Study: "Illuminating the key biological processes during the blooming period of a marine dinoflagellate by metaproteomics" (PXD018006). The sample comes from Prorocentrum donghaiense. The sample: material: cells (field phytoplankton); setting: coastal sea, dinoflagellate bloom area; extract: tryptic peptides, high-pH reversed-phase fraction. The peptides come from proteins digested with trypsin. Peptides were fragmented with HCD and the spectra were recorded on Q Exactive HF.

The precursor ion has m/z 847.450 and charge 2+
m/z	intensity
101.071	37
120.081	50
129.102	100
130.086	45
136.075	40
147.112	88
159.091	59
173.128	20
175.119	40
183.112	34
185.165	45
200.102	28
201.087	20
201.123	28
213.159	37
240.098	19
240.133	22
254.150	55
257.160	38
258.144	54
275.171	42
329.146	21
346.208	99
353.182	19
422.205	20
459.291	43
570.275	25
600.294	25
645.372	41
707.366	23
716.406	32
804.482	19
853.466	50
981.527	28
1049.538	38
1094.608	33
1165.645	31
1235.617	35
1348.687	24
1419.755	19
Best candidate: LSAEQALQHAWIAQK
Confidence: high, 99%
Chemical formula: C76H120N22O22
Monoisotopic mass: 1692.8948 Da
Intensity explained: 75%
Bonds covered: 11 of 14
Protein match: Protein kinase domain-containing protein (PCOR1329_LOCUS76844, A0ABN9XHV2)
Observed mass: 1692.885 Da
Peak annotations:
* 147.112 = y1
* 275.171 = y2
* 346.208 = y3
* 459.291 = y4
* 645.372 = y5
* 716.406 = y6
* 853.466 = y7
* 981.527 = y8
* 1094.608 = y9
* 1165.645 = y10
* 201.123 = b2
* 600.294 = b6
* 1049.538 = b10
* 1235.617 = b11
* 1348.687 = b12
* 129.102 = y1-H2O
* 130.086 = y1-NH3
* 257.160 = y2-H2O
* 258.144 = y2-NH3
* 183.112 = b2-H2O
* 254.150 = b3-H2O
* 173.128 = a2
* 200.102 = internal QA
* 201.087 = internal AE
* 329.146 = internal AEQ
* 101.071 = immonium Q
* 159.091 = immonium W